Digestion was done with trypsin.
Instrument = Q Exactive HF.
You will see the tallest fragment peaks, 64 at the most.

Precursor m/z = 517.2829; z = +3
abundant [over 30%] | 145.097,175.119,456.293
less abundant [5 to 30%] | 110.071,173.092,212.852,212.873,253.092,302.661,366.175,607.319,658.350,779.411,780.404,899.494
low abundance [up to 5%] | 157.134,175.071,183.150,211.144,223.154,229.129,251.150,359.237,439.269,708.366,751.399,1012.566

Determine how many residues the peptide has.
It has 15 residues.

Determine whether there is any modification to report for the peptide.
None.

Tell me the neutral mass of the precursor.
Subtract 1.00728 from the m/z and multiply the result by 3: 1548.827 Da.

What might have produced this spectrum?
TAIDHLGAISDPLAR (confidence 0.99)

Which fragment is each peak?
110.071 Imm-H, 145.097 a2, 173.092 b2, 175.119 y1, 183.150 PL-CO internal, 211.144 PL internal, 223.154 HL-CO internal, 229.129 y2-NH3, 251.150 HL internal, 253.092 DH internal, 359.237 y3, 366.175 IDH internal, 439.269 y4-NH3, 456.293 y4, 658.350 y6, 708.366 b7, 779.411 b8, 899.494 y9, 1012.566 y10

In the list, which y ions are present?
y1, y3, y4, y6, y9 and y10.

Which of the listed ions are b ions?
b2, b7 and b8.

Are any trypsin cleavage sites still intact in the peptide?
No missed sites.